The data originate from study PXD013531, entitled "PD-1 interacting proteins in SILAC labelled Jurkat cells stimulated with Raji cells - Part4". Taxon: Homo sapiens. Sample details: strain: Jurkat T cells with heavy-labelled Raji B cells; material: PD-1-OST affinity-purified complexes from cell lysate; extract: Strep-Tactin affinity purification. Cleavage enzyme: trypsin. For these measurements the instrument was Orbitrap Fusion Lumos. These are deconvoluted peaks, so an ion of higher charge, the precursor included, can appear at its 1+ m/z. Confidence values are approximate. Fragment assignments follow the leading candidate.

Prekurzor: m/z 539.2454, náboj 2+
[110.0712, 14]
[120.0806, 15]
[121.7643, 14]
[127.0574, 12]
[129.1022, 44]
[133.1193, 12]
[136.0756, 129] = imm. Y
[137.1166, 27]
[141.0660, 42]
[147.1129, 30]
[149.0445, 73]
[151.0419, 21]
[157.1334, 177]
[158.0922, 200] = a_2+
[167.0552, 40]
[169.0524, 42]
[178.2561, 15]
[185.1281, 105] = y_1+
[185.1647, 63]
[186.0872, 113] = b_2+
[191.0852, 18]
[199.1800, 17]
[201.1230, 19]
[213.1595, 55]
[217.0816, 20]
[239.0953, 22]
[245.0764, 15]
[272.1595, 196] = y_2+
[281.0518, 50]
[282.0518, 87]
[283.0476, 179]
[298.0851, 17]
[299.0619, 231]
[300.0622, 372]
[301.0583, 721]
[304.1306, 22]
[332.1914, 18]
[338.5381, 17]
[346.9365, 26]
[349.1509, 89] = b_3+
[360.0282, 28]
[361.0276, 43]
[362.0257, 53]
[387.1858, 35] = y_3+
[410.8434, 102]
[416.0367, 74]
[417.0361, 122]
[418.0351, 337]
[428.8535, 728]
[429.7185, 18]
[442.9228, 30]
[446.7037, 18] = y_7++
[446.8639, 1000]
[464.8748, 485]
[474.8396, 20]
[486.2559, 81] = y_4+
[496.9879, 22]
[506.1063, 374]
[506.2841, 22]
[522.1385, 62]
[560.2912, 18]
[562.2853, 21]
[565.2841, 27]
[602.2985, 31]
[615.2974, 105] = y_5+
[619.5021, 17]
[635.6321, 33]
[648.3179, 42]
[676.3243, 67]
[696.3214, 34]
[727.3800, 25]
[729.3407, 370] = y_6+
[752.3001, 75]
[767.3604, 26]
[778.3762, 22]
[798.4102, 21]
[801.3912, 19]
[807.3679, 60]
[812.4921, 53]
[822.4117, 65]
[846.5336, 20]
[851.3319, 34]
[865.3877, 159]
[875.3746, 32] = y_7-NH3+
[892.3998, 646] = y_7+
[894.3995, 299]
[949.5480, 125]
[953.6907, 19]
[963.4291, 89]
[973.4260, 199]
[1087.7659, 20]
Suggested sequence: NAYNEVDSR(+10) [99%]
Mods: a heavy SILAC label on R9; Elemental formula: C37[13C]6H66N10[15N]4O18; Precursor error: +0.0 ppm; Bond coverage: 7 of 8; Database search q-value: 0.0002; Source protein: WD repeat- and FYVE domain-containing protein 4 (WDFY4, Q6ZS81); Location: 1305-1313; Taxon: Homo sapiens; Observed mass: 1076.476 Da; Residues the ladder does not order: N1-A2